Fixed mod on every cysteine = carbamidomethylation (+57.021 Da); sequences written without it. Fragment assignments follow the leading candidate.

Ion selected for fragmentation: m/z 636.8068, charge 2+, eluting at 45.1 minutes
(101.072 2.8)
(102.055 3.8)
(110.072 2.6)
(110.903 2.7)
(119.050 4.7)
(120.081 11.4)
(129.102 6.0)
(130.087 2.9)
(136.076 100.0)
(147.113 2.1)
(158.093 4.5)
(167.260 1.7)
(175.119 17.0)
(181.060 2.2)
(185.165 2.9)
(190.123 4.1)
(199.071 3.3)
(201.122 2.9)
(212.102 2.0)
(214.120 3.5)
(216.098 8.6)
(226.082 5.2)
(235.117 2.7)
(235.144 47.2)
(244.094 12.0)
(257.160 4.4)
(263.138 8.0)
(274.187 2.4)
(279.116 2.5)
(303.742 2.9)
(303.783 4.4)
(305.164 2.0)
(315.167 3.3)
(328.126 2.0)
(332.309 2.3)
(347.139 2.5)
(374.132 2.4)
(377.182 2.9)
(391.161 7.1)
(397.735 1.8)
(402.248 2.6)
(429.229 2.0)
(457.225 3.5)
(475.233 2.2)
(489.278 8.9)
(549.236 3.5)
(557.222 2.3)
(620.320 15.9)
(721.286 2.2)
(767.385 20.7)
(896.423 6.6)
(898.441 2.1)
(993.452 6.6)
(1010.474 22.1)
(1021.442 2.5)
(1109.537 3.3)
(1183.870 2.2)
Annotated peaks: y1 (175.119) | y2 (274.187) | y3 (402.248) | y4 (489.278) | y5 (620.320) | y6 (767.385) | y7 (896.423) | y8 (1010.474) | y9 (1109.537) | b2 (263.138) | b3 (377.182) | y1-17 (158.093) | y2-17 (257.160) | y8-17 (993.452) | a2 (235.144) | int. VN (214.120) | int. SQ (216.098) | int. NE-18 (226.082) | int. NE (244.094) | int. FM (279.116) | int. SQV (315.167) | int. MSQ (347.139) | int. NEF (391.161) | Imm-Q (101.072) | Imm-E (102.055) | Imm-F (120.081) | Imm-Y (136.076)
Call: YVNEFMSQVR 0.99
Modified residues: none
Formula: C56H85N15O17S
Calculated monoisotopic mass: 1271.5969 Da
Intensity explained: 80%
Precursor neutral mass: 1271.599 Da
Order not shown by the fragments: none

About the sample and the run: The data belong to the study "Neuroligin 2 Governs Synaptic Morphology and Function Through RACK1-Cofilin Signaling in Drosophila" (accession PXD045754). The biological material was derived from Drosophila melanogaster. Sample details: extract: affinity pull-down. Digest: trypsin. Instrument: Q Exactive, HCD.